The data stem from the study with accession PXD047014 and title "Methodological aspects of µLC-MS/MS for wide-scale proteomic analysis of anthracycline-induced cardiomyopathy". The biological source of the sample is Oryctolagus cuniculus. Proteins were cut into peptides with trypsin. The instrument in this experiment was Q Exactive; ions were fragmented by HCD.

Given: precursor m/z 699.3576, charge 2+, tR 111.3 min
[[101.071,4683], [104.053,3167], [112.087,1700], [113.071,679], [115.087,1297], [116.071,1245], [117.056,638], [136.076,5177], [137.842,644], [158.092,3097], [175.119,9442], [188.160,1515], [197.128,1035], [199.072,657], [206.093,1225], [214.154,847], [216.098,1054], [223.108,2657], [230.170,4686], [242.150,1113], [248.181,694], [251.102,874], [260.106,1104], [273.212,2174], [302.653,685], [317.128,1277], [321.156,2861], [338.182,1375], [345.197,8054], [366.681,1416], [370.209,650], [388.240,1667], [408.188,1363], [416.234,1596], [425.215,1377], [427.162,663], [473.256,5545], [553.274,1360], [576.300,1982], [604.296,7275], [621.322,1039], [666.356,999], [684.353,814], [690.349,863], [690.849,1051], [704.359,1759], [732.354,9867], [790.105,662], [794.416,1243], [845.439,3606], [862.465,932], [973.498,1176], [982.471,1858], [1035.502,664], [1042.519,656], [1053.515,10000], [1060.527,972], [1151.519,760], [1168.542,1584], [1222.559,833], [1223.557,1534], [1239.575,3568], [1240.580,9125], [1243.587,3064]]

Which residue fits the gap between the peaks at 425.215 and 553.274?
The step is 128.059; glutamine (Q) has residue mass 128.059 and matches it.

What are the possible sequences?
(tmt)-DAGMQLQSYR [firm]

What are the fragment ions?
101.071 → imm(Q)
104.053 → imm(M)
112.087 → imm(R-NH3)
136.076 → imm(Y)
158.092 → y1-NH3
175.119 → y1
214.154 → int(QL-CO)
216.098 → int(QS)
223.108 → int(SY-CO)
230.170 → intact tag
242.150 → int(QL)
251.102 → int(SY)
260.106 → int(MQ)
317.128 → int(GMQ)
321.156 → y2-NH3
338.182 → y2
345.197 → b1
370.209 → int(QLQ)
388.240 → a2
408.188 → y3-NH3
416.234 → b2
425.215 → y3
473.256 → b3
553.274 → y4
576.300 → a4
604.296 → b4
666.356 → y5
690.349 → parent-H2O(2+)
690.849 → parent-NH3(2+)
704.359 → a5
732.354 → b5
794.416 → y6
845.439 → b6
973.498 → b7
982.471 → y8
1035.502 → y9-H2O
1042.519 → b8-H2O
1053.515 → y9
1060.527 → b8